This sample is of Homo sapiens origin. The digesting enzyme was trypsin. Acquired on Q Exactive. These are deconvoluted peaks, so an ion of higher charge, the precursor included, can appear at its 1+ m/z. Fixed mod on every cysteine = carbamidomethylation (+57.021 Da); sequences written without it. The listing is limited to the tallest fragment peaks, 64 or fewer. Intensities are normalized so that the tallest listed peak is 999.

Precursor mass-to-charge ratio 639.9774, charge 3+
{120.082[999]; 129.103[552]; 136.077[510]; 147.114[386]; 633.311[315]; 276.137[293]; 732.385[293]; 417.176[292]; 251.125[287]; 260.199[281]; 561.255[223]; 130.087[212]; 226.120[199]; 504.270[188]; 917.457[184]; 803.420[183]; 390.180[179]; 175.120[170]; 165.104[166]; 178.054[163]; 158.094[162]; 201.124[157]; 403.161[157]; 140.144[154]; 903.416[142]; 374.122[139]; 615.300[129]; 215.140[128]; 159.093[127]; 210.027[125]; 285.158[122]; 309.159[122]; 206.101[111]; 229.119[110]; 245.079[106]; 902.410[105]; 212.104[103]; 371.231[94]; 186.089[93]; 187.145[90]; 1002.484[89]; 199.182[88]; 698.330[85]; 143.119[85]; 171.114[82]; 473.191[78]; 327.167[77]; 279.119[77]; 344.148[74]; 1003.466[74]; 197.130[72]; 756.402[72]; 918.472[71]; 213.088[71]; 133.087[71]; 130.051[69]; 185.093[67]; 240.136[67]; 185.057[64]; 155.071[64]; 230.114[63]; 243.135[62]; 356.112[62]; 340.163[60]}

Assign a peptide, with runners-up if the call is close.
FQNPQTEGVNAVEDEIK (confidence 99%)

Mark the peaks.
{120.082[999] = F immonium; 129.103[552] = y1-H2O; 136.077[510] = unassigned; 147.114[386] = y1; 633.311[315] = y5; 276.137[293] = b2; 732.385[293] = y6; 417.176[292] = unassigned; 251.125[287] = unassigned; 260.199[281] = y2; 561.255[223] = unassigned; 130.087[212] = y1-NH3; 226.120[199] = unassigned; 504.270[188] = y4; 917.457[184] = y8; 803.420[183] = y7; 390.180[179] = b3; 175.120[170] = unassigned; 165.104[166] = unassigned; 178.054[163] = unassigned; 158.094[162] = unassigned; 201.124[157] = unassigned; 403.161[157] = unassigned; 140.144[154] = unassigned; 903.416[142] = unassigned; 374.122[139] = internal EDE; 615.300[129] = unassigned; 215.140[128] = unassigned; 159.093[127] = unassigned; 210.027[125] = unassigned; 285.158[122] = internal VNA; 309.159[122] = internal PQT-H2O; 206.101[111] = unassigned; 229.119[110] = unassigned; 245.079[106] = unassigned; 902.410[105] = b8; 212.104[103] = unassigned; 371.231[94] = y3-H2O; 186.089[93] = unassigned; 187.145[90] = unassigned; 1002.484[89] = unassigned; 199.182[88] = unassigned; 698.330[85] = b6-H2O; 143.119[85] = unassigned; 171.114[82] = unassigned; 473.191[78] = internal VEDE; 327.167[77] = internal PQT; 279.119[77] = unassigned; 344.148[74] = internal VED; 1003.466[74] = unassigned; 197.130[72] = unassigned; 756.402[72] = unassigned; 918.472[71] = unassigned; 213.088[71] = unassigned; 133.087[71] = unassigned; 130.051[69] = unassigned; 185.093[67] = unassigned; 240.136[67] = unassigned; 185.057[64] = unassigned; 155.071[64] = unassigned; 230.114[63] = unassigned; 243.135[62] = unassigned; 356.112[62] = internal EDE-H2O; 340.163[60] = internal QNP}